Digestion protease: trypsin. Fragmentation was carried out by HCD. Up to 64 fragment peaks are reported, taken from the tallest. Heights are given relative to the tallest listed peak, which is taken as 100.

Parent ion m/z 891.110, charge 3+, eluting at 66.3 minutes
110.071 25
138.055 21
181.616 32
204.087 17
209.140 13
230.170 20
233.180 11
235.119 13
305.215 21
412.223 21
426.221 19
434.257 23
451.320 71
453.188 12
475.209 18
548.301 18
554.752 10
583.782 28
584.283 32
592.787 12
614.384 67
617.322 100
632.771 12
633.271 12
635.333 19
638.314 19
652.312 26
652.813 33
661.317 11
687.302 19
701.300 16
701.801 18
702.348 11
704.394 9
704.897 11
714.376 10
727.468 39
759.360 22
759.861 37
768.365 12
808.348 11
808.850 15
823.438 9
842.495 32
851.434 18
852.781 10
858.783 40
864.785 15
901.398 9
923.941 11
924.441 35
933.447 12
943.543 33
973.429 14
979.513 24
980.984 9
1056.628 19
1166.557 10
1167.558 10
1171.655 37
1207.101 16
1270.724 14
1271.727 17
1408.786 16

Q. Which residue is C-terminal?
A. Lysine, symbol K.

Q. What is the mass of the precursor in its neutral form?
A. The value is 2670.308 Da, the product of (m/z − 1.00728) and 3.

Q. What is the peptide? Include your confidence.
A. (+304.21)-ENS(+79.97)PHWEHVDLTDIYK(+304.21)
Assignment confidence: secure, 99%

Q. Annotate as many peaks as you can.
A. 451.32 (y1), 614.38 (y2), 727.47 (y3), 842.50 (y4), 943.54 (y5), 1056.63 (y6), 1171.66 (y7), 1270.72 (y8), 704.39 (y9++), 434.26 (b1), 548.30 (b2), 475.21 (b5++), 632.77 (b7++), 701.30 (b8++), 808.35 (b10++), 617.32 (b3-H3PO4), 714.38 (b4-H3PO4), 851.43 (b5-H3PO4), 426.22 (b5-H3PO4++), 1166.56 (b7-H3PO4), 583.78 (b7-H3PO4++), 652.31 (b8-H3PO4++), 759.36 (b10-H3PO4++), 923.94 (b13-H3PO4++), 687.30 (a3), 235.12 (internal PH), 453.19 (internal HWE), 110.07 (immonium H), 305.22 (whole tag), 584.28 (b7-H3PO4++ isotope), 633.27 (b7++ isotope), 652.81 (b8-H3PO4++ isotope), 701.80 (b8++ isotope), 704.90 (y9++ isotope), 759.86 (b10-H3PO4++ isotope), 808.85 (b10++ isotope), 1167.56 (b7-H3PO4 isotope), 1271.73 (y8 isotope)